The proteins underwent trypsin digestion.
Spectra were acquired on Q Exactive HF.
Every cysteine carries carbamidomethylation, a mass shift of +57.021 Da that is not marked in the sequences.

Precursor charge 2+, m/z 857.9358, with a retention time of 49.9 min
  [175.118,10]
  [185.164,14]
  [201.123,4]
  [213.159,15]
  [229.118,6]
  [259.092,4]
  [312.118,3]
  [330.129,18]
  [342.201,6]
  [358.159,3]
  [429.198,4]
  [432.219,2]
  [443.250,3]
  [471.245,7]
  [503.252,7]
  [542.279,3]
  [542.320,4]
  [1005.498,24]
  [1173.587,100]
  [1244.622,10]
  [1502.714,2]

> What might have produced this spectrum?
1) LVEEAPAPFLTDEQR - high, 99%

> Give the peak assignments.
* 175.118 = y1
* 185.164 = a2
* 201.123 = internal-VE-CO
* 213.159 = b2
* 229.118 = internal-VE
* 259.092 = internal-EE
* 312.118 = internal-EEA-H2O
* 330.129 = internal-EEA
* 342.201 = b3
* 358.159 = internal-VEE
* 429.198 = internal-VEEA
* 432.219 = y3
* 443.250 = a4
* 471.245 = b4
* 503.252 = y8++
* 542.279 = b5
* 1005.498 = y8
* 1173.587 = y10
* 1244.622 = y11
* 1502.714 = y13

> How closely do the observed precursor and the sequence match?
The calculated m/z comes out at 857.9360, for an error of -0.2 ppm.

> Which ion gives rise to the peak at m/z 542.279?
The m/z 542.279 peak is b5, meaning the first 5 residues (LVEEA), charge 1+.

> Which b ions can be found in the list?
b2, b3, b4 and b5.